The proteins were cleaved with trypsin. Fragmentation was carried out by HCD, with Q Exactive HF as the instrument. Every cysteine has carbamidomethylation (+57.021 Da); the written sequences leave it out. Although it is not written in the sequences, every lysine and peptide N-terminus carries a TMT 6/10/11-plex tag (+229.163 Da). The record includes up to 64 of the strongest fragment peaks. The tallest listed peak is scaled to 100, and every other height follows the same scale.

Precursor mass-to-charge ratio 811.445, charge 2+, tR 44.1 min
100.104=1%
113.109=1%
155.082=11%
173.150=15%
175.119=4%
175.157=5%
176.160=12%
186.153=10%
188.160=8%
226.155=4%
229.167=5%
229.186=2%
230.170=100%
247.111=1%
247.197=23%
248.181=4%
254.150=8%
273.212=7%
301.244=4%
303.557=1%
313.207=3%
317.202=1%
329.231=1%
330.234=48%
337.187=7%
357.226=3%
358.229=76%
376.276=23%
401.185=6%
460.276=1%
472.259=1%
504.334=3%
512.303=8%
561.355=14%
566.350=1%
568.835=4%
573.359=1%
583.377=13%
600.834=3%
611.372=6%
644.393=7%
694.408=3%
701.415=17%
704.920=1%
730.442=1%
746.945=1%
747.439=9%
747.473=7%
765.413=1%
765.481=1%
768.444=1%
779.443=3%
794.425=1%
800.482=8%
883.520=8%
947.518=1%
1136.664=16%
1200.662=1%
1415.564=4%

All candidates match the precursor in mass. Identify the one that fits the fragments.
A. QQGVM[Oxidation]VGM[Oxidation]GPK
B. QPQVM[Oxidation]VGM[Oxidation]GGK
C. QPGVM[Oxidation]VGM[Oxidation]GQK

Answer: C
Matching b and y ions: 2 for A, 2 for B and 7 for C.

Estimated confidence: almost certain
Marked peaks:
tag ion 230.17
int(PGV) 254.15
a1 330.23
b1 358.23
y1 376.28
int(PGVM[Oxidation]) 401.19
y2 504.33
b3 512.30
y3 561.36
a4 583.38
b4 611.37
y4-CH4SO 644.39
b5-CH4SO 694.41
y5-CH4SO 701.42
y5 765.41
p-CH4SO++ 779.44
y6-CH4SO 800.48
y7-CH4SO 947.52
y10-CH4SO 1200.66